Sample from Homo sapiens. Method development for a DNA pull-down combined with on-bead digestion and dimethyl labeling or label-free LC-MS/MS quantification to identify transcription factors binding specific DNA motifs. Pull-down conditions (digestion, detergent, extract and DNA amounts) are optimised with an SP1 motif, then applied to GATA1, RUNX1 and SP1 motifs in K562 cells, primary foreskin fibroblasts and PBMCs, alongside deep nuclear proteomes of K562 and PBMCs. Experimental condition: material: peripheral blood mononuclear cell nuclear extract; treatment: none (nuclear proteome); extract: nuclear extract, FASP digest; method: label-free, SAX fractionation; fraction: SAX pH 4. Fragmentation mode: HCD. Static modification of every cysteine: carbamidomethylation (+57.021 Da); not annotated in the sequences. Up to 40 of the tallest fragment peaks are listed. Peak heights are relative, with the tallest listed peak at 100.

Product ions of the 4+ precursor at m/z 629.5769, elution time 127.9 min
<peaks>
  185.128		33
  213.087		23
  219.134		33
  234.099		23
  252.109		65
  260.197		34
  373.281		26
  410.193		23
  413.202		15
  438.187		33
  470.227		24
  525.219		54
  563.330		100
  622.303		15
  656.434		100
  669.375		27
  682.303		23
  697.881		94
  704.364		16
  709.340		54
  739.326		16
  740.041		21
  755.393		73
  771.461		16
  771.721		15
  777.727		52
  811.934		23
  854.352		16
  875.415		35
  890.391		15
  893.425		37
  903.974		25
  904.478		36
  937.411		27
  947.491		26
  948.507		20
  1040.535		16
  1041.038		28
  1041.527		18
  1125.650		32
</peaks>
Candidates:
1. AIGGHWSPSLDGPDPEKDPSVLIK (99%)
Mods: none | Calculated monoisotopic mass: 2514.2755 Da | Share of listed intensity explained: 78% | From protein: Cell division cycle and apoptosis regulator protein 1 (CCAR1, Q8IX12) | Location: 499-522 | Protein's organism: Homo sapiens | Residues the ladder does not order: A1-I2, G3-H5, P8-S9, P13-D14, P15-K17, P19-V21, I23-K24
Peak labels:
<peaks>
  185.128		33 (b(2))
  213.087		23 (PD internal)
  219.134		33 (unknown)
  234.099		23 (unknown)
  252.109		65 (GGH internal)
  260.197		34 (y(2))
  373.281		26 (y(3))
  410.193		23 (unknown)
  413.202		15 (PSLD internal)
  438.187		33 (GGHW internal)
  470.227		24 (DPEK internal)
  525.219		54 (unknown)
  563.330		100 (y(10)(2+))
  622.303		15 (b(6))
  656.434		100 (y(6))
  669.375		27 (y(12)(2+))
  682.303		23 (PDPEKD internal)
  697.881		94 (y(13)(2+))
  704.364		16 (unknown)
  709.340		54 (b(7))
  739.326		16 (unknown)
  740.041		21 (unknown)
  755.393		73 (y(14)(2+))
  771.461		16 (y(7))
  771.721		15 (unknown)
  777.727		52 (y(22)(3+))
  811.934		23 (y(15)(2+))
  854.352		16 (unknown)
  875.415		35 (b(9)-H2O)
  890.391		15 (unknown)
  893.425		37 (b(9))
  903.974		25 (y(17)(2+))
  904.478		36 (y(17)(2+) isotope)
  937.411		27 (unknown)
  947.491		26 (y(18)(2+))
  948.507		20 (unknown)
  1040.535		16 (y(19)(2+))
  1041.038		28 (y(19)(2+) isotope)
  1041.527		18 (unknown)
  1125.650		32 (y(10))
</peaks>